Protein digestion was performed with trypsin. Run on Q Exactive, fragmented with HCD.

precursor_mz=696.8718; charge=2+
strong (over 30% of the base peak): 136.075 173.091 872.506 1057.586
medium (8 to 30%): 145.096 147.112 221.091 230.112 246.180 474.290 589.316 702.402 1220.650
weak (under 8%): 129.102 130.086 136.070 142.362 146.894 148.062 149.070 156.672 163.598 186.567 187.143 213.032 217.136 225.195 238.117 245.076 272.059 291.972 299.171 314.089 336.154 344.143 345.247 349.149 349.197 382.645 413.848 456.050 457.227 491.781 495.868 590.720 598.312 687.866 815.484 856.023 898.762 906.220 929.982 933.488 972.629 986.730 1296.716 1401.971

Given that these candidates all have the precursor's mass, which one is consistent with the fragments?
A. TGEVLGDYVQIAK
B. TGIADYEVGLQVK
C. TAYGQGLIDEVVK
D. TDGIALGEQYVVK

It's C: TAYGQGLIDEVVK. Match counts for b and y ions: 1 for A, 2 for B, 12 for C and 3 for D.

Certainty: almost certain, 99%
Assigned peaks:
129.102: y1-H2O
130.086: y1-NH3
136.075: Y immonium
145.096: a2
147.112: y1
173.091: b2
221.091: YG internal
245.076: DE internal
246.180: y2
299.171: QGL internal
336.154: b3
344.143: DEV internal
345.247: y3
349.149: YGQ internal
457.227: IDEV internal
474.290: y4
491.781: y9-H2O++
589.316: y5
687.866: parent-H2O++
702.402: y6
815.484: y7
872.506: y8
1057.586: y10
1220.650: y11